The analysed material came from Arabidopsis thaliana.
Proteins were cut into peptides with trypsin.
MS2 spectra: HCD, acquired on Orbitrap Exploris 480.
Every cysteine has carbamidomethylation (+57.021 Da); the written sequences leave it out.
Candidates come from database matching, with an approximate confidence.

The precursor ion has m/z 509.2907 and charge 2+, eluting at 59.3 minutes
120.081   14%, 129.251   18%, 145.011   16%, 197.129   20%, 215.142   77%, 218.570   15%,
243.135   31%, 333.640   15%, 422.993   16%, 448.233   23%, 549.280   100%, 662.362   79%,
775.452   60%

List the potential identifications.
EIIITWSR
Confidence in the match: 99%

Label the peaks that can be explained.
215.142 a2
243.135 b2
448.233 y3
549.280 y4
662.362 y5
775.452 y6

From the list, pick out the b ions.
b2.

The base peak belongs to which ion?
The m/z 549.280 peak is y4, meaning the last 4 residues (TWSR), charge 1+.

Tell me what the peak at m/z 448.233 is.
m/z 448.233 is labelled y3, which refers to the last 3 residues (WSR), charge 1+.

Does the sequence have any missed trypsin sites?
There are none.